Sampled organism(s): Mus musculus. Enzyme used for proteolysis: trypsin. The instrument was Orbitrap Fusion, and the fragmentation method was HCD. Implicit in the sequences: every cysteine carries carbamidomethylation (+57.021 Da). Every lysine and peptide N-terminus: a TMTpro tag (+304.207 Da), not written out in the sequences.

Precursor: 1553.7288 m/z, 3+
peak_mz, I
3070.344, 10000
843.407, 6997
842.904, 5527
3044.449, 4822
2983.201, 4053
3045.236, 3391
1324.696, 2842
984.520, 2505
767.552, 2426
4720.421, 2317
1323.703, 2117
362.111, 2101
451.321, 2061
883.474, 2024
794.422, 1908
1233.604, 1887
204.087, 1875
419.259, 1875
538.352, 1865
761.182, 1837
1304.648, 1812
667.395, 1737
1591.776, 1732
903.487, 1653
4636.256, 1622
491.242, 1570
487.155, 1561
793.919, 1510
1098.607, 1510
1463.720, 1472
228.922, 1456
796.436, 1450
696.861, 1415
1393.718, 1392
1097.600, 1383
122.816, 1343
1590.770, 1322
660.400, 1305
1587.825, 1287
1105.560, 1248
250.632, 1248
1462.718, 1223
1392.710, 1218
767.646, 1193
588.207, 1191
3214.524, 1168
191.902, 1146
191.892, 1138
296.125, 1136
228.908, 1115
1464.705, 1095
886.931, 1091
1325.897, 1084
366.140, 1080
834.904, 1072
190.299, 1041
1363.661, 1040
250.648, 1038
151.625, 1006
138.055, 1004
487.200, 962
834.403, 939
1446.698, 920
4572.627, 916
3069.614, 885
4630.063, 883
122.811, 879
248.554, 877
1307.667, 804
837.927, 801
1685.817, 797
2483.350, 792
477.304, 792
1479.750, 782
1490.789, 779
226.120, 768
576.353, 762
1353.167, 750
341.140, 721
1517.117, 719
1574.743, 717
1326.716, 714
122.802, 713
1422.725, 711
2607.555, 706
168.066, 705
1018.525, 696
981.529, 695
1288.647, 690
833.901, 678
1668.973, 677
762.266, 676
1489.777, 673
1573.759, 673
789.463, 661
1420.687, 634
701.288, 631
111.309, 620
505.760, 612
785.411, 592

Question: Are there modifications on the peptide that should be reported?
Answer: Yes. To be listed: phosphorylation on S28.

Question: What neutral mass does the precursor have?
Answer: That works out to 4658.165 Da: (m/z − 1.00728) × 3.

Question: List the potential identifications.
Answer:
#1 NIQQDNSEAGTQPQVQTDGQQTSQSPPS[+79.9663]PELTSEESK [confident]

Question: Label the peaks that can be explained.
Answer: 362.111 is int(PPS[+79.9663]), 419.259 is b1, 451.321 is y1, 538.352 is y2, 588.207 is int(PPS[+79.9663]PE), 660.400 is b3, 667.395 is y3, 696.861 is y10-H3PO4++, 701.288 is int(PPS[+79.9663]PEL), 793.919 is y12-H3PO4++, 794.422 is y12-H3PO4++ 13C, 796.436 is y4, 833.901 is y12-H2O++, 834.403 is y12-H2O++ 13C, 834.904 is y12-H2O++ 13C2, 842.904 is y12++, 843.407 is y12++ 13C, 883.474 is y5, 903.487 is b5, 984.520 is y6, 1097.600 is y7, 1098.607 is y7 13C, 1233.604 is b8, 1304.648 is b9, 1323.703 is y9, 1324.696 is y9 13C, 1392.710 is y10-H3PO4, 1393.718 is y10-H3PO4 13C, 1462.718 is b11, 1463.720 is b11 13C, 1489.777 is y11-H3PO4, 1490.789 is y11-H3PO4 13C, 1573.759 is b12-NH3, 1590.770 is b12, 1591.776 is b12 13C